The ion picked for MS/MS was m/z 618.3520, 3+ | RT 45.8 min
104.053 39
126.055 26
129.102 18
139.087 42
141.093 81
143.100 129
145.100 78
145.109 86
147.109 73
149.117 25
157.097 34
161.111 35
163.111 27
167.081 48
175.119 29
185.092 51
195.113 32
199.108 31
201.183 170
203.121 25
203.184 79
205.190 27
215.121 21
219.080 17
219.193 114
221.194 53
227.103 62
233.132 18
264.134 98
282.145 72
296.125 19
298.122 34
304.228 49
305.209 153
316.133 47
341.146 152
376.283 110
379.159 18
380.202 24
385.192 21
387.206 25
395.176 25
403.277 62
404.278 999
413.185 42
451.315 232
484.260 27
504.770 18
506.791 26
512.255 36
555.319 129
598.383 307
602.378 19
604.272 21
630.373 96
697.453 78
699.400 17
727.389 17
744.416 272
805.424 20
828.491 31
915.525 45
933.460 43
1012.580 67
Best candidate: (itraq8)-VPENPPSMVFK(itraq8) [almost certain, 99%]
Molecular formula: C71[13C]14H137N19[15N]2O22S | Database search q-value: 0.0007 | Source protein: Transgelin (TAGLN, Q01995) | Position in protein: 79-89 | Neutral mass: 1852.034 Da | Residues whose order the peaks leave open: P2-E3
Identified fragments: {"imm M": 104.053, "int(PS-CO)": 157.097, "int(PS-H2O)": 167.081, "int(PS)": 185.092, "int(PP)": 195.113, "int(PE-CO)": 199.108, "int(SM)": 219.080, "int(PE)": 227.103, "int(PPS-H2O)": 264.134, "int(PPS)": 282.145, "int(PSM-H2O)": 298.122, "intact tag": 305.209, "int(PSM)": 316.133, "int(PEN)": 341.146, "a1": 376.283, "b1": 404.278, "int(PPSM)": 413.185, "y1": 451.315, "y6++": 506.791, "int(PPSMV)": 512.255, "y7++": 555.319, "y2": 598.383, "a3": 602.378, "b3": 630.373, "y3": 697.453, "b4-NH3": 727.389, "b4": 744.416, "y4": 828.491, "y5": 915.525, "y6": 1012.580}

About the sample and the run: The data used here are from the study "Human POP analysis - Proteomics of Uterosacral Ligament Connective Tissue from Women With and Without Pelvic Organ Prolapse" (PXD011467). The sample originates from Homo sapiens. Recorded for this sample: material: uterosacral ligament connective tissue. The enzyme used for digestion was trypsin. Spectra were acquired on Q Exactive.